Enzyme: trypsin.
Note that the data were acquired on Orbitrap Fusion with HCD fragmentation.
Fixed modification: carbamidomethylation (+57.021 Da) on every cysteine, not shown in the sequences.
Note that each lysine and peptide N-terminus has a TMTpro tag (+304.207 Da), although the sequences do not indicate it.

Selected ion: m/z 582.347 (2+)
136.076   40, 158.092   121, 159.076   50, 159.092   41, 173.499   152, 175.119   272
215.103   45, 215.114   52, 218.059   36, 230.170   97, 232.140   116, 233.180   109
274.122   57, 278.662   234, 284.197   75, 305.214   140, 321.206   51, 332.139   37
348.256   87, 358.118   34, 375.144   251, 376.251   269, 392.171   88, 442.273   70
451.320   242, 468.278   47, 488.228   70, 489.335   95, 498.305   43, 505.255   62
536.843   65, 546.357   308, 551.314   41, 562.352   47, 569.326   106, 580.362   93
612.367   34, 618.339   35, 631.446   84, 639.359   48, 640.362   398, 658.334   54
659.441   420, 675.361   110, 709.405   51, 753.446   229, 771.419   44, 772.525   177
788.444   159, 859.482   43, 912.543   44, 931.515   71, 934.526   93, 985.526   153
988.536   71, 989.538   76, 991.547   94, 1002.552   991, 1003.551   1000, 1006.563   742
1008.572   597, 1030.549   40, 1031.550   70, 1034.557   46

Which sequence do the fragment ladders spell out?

Precursor (2+) at m/z 582.347: neutral mass 1162.679 Da.

The y ions, taken from the C-terminus, build up from water plus a proton (19.018):
y1 175.119: +156.101 = R
y2 232.140: +57.021 = G
y3 392.171: +160.031 = C(+57.02)
y4 505.255: +113.084 = L/I
y5 618.339: +113.084 = L/I
y6 675.361: +57.022 = G
y7 788.444: +113.083 = L/I
How far from the last y ion to MH+? 375.24 = A with the terminal +304.21

Series: b; read from: N-terminus; start: a proton (1.007):
b1 376.251: +375.244 = A with the terminal +304.21
b2 489.335: +113.084 = L/I
b3 546.357: +57.022 = G
b4 659.441: +113.084 = L/I
b5 772.525: +113.084 = L/I
Mass difference, last b ion to MH+ minus H2O: 373.15 = a gap of unknown composition

The assignment is ALGLLCGR, and calculation gives its mass as 1162.682 Da. Caveat: nothing in these steps tells L from I.

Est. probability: 0.99
Explained peaks:
- y1, 175.119
- y2, 232.140
- y3, 392.171
- y4, 505.255
- y5, 618.339
- y6, 675.361
- y7, 788.444
- b1, 376.251
- b2, 489.335
- b3, 546.357
- b4, 659.441
- b5, 772.525
- y1-NH3, 158.092
- y2-NH3, 215.114
- y3-NH3, 375.144
- y4-NH3, 488.228
- y6-NH3, 658.334
- y7-NH3, 771.419
- a1, 348.256
- a4, 631.446
- int(LGL), 284.197
- intact tag, 305.214